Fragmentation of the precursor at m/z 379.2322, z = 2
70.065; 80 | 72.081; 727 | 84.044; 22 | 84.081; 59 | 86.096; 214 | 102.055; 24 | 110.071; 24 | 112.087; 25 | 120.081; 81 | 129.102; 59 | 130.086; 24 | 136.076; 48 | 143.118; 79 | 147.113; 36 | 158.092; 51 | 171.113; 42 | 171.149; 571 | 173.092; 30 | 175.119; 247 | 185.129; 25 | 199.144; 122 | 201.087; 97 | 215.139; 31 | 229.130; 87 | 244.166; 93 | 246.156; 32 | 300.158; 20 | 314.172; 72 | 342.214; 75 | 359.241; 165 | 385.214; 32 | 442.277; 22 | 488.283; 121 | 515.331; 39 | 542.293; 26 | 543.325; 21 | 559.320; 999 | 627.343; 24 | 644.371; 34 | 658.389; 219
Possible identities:
1. VVAELAR	99%
Modifications: none | Elemental formula: C33H60N10O10 | Theoretical neutral mass: 756.4494 Da | Error: +0.6 ppm | Matched intensity: 85% | Bond coverage: 6 of 6 | Protein match: Signal recognition particle subunit SRP68 (TGME49_258070, S8F3W3) | Protein's organism: Toxoplasma gondii | Measured neutral mass: 756.450 Da | Residues whose order the peaks leave open: none
Marked peaks: 72.08 = Imm-V | 84.04 = Imm-E-H2O | 86.10 = Imm-L/I | 102.06 = Imm-E | 112.09 = Imm-R-NH3 | 143.12 = internal-VA-CO | 158.09 = y1-NH3 | 171.11 = internal-VA | 171.15 = a2 | 173.09 = internal-AE-CO | 175.12 = y1 | 185.13 = internal-LA | 199.14 = b2 | 201.09 = internal-AE | 229.13 = y2-NH3 | 246.16 = y2 | 300.16 = internal-VAE | 314.17 = internal-AEL | 342.21 = y3-NH3 | 359.24 = y3 | 488.28 = y4 | 542.29 = y5-NH3 | 559.32 = y5 | 658.39 = y6

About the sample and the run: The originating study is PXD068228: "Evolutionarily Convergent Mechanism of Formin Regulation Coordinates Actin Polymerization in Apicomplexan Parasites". The sample derives from Toxoplasma gondii ME49. Recorded for this sample: strain: ME49; extract: in-gel tryptic digest. Enzymatic digestion was performed using trypsin. Tandem mass spectra were obtained on Orbitrap Eclipse.